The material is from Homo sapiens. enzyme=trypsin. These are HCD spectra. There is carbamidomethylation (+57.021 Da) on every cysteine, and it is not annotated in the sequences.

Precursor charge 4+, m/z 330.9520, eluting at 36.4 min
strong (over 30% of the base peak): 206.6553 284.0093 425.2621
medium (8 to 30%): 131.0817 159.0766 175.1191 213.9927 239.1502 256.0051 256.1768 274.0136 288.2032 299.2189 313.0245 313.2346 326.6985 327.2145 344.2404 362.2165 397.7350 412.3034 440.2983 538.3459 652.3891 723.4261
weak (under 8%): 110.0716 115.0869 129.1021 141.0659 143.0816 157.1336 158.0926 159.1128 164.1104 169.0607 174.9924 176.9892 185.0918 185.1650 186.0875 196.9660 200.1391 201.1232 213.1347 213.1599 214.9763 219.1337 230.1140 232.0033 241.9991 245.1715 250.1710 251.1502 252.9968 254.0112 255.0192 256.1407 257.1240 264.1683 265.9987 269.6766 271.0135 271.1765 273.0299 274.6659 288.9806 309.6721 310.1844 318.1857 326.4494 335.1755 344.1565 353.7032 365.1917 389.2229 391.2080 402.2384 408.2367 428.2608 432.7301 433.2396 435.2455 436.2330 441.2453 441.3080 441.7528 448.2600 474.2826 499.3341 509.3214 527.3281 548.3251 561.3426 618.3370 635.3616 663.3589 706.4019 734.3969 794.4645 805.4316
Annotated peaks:
y3: 425.2621
b3: 327.2145
b2-NH3: 239.1502
y6++: 362.2165
y5: 652.3891
int(SA-CO): 131.0817
y6: 723.4261
b2: 256.1768
y4: 538.3459
y2: 288.2032
b4: 440.2983
int(SA): 159.0766
y1: 175.1191
a3: 299.2189
y7++: 397.7350
a4: 412.3034
y5++: 326.6985
int(AN): 186.0875
y6-NH3++: 353.7032
immonium H: 110.0716
int(AA-CO): 115.0869
b5-H2O: 509.3214
b5: 527.3281
y3++: 213.1347
y5-NH3: 635.3616
y4++: 269.6766
y3-NH3: 408.2367
y6-NH3: 706.4019
int(LH): 251.1502
int(AAN): 257.1240
int(AA): 143.0816
int(SAA): 230.1140
y5-NH3++: 318.1857
int(IS): 201.1232
b5++: 264.1683
int(RAIS): 428.2608
int(SA-H2O): 141.0659
y7-NH3++: 389.2229
int(ANLH): 436.2330
y1-NH3: 158.0926
int(SAAN): 344.1565
a5: 499.3341
int(NLH): 365.1917
parent-H2O++++: 326.4494
b3-NH3: 310.1844
y7: 794.4645
y2-NH3: 271.1765
b3++: 164.1104
What it could be:
* VRAISAANLHLR (confident, 99%)
Formula: C57H101N21O15 | Monoisotopic mass: 1319.7786 Da | Precursor error: +0.2 ppm | Bond coverage: 10 of 11 | Observed mass: 1319.779 Da